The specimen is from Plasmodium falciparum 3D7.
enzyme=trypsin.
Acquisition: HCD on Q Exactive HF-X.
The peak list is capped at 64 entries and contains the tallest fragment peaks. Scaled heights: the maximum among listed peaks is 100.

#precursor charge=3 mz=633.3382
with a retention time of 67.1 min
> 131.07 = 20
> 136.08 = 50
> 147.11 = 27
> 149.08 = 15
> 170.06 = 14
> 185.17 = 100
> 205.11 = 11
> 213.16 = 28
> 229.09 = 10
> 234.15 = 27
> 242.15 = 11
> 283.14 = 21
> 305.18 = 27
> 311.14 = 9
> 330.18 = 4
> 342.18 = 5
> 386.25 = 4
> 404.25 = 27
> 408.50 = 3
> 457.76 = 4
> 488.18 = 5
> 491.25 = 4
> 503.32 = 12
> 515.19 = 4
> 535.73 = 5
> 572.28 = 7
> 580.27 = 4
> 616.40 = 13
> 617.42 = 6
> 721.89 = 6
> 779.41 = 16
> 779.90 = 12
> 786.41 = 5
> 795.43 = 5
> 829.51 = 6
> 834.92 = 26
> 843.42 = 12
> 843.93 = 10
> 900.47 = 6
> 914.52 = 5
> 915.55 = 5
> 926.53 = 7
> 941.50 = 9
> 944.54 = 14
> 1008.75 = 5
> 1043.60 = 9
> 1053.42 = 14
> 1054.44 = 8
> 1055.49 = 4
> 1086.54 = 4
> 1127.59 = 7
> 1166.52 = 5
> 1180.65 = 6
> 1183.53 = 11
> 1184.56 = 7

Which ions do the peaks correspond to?
m/z 147.11: y1 +K
m/z 234.15: y2 +S
m/z 305.18: y3 +A
m/z 404.25: y4 +V
m/z 503.32: y5 +V
m/z 616.40: y6 +L
m/z 829.51: y8 +NV
m/z 944.54: y9 +D
m/z 1043.60: y10 +V
m/z 1180.65: y11 +H
m/z 721.89: y13++ +FD
m/z 843.42: y15++ +QD
m/z 213.16: b2 +VL
m/z 1183.53: b10
m/z 386.25: y4-H2O
m/z 926.53: y9-H2O
m/z 834.92: y15-NH3++
m/z 1166.52: b10-NH3
m/z 185.17: a2
m/z 242.15: internal LQ
m/z 515.19: internal DFDH

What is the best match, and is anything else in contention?
VLQDFDHVDNVLVVASK
Probability correct: 99%
Next best: none close

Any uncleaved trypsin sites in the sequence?
There are none.

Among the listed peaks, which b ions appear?
b2 and b10.

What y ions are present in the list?
y1, y2, y3, y4, y5, y6, y8, y9, y10, y11, y13 and y15.